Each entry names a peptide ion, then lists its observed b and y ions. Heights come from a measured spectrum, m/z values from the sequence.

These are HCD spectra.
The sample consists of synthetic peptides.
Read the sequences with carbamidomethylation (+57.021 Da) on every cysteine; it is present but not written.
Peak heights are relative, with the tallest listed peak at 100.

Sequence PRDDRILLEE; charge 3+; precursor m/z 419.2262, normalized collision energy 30
148.060	51	y1
254.161	4	b2
320.662	18	b5++
369.188	6	b3
377.204	17	b6++
433.746	100	b7++
484.215	5	b4
490.288	86	b8++
554.809	97	b9++
866.484	3	b7

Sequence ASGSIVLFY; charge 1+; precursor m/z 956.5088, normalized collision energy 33
159.076	12	b2
182.081	6	y1
216.098	6	b3
303.130	66	b4
329.150	77	y2
416.214	100	b5
442.234	3	y3
515.282	94	b6
628.366	30	b7
775.435	9	b8

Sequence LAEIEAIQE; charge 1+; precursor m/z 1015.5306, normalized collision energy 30
185.128	23	b2
276.119	16	y2
314.171	100	b3
427.255	29	b4
460.240	3	y4
556.298	26	b5
627.335	57	b6
740.419	6	b7

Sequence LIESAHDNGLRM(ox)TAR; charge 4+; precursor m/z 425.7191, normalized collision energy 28
175.119	5	y1
227.175	13	b2
396.196	20	y10+++
419.875	15	y11+++
448.886	38	y12+++
467.748	18	y8++
491.900	100	y13+++
494.239	2	y4
525.261	23	y9++
525.764	12	b10++
529.595	60	y14+++
593.791	23	y10++
629.309	15	y11++
672.826	40	y12++
737.347	15	y13++